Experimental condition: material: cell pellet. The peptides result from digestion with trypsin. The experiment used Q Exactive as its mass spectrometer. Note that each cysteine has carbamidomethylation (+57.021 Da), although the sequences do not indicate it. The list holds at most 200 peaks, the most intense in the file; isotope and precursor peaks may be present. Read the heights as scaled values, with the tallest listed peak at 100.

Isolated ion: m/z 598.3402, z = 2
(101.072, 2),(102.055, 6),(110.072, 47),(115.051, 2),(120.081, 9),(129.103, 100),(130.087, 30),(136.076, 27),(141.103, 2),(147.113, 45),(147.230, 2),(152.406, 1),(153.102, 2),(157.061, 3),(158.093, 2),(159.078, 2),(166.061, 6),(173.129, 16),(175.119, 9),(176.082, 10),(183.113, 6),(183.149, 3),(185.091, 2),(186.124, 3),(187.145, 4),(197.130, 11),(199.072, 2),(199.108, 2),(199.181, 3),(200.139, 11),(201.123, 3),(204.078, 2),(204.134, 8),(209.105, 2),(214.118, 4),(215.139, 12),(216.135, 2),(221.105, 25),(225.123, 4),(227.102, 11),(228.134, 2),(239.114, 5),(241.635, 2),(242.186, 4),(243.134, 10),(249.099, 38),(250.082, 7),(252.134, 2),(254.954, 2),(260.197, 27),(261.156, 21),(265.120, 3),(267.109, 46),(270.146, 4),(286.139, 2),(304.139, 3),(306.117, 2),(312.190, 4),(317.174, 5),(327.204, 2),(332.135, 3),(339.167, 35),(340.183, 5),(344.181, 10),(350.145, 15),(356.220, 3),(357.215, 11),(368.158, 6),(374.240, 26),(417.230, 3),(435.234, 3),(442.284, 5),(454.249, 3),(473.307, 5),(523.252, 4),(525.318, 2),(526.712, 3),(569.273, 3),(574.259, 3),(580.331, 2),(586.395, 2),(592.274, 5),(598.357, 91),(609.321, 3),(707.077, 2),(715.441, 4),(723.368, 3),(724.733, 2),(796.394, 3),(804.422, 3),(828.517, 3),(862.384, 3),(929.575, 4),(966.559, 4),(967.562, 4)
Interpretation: EHTLELVNLK
Certainty: confident, 99%
Modifications: none | Mass error: +4.2 ppm | Share of listed intensity explained: 56% | Bonds covered: 8 of 9 | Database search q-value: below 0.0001
Fragment annotation:
a(1)+: 102.055
immonium H: 110.072
y(1)-H2O+: 129.103
y(1)-NH3+: 130.087
y(1)+: 147.113
internal-VN-CO: 186.124
internal-TL-CO: 187.145
internal-TL-H2O: 197.130
internal-NL-CO: 200.139
internal-VN: 214.118
internal-TL: 215.139
internal-LE-H2O: 225.123
internal-NL: 228.134
a(2)+: 239.114
y(2)-H2O+: 242.186
internal-LE: 243.134
b(2)-H2O+: 249.099
y(2)+: 260.197
b(2)+: 267.109
internal-LVN: 327.204
internal-TLE: 344.181
b(3)-H2O+: 350.145
internal-LEL: 356.220
y(3)-NH3+: 357.215
b(3)+: 368.158
y(3)+: 374.240
y(4)+: 473.307
y(5)+: 586.395
b(5)-H2O+: 592.274
y(6)+: 715.441
b(6)+: 723.368
b(7)-H2O+: 804.422
y(7)+: 828.517
y(8)+: 929.575